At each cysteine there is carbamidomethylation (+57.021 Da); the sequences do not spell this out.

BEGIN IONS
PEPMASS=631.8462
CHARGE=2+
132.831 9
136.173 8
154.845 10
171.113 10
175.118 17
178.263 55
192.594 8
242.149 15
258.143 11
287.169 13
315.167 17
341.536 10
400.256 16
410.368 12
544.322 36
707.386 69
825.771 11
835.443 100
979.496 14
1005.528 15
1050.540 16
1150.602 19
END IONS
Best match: IGSGIQYGGAALR
ID confidence: near certain
Modifications: none
Precursor error: -0.0 ppm
Bond coverage: 7 of 12
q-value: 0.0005
Neutral mass: 1261.678 Da
Residues the ladder does not order: I1-G2, G8-L12
Assignments:
m/z 175.118: y1
m/z 544.322: y6
m/z 707.386: y7
m/z 835.443: y8
m/z 171.113: b2
m/z 258.143: b3
m/z 315.167: b4
m/z 242.149: internal IQ

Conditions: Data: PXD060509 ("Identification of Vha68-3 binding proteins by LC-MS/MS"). Sample source (organism): Drosophila melanogaster. Conditions of this sample: strain: S2 cell line; material: cells; extract: anti-HA immunoprecipitate, in-gel digest. Protease for the digest: trypsin. The instrument was Orbitrap Fusion Lumos. Fragments with a clear isotope pattern were recalculated as singly charged ions.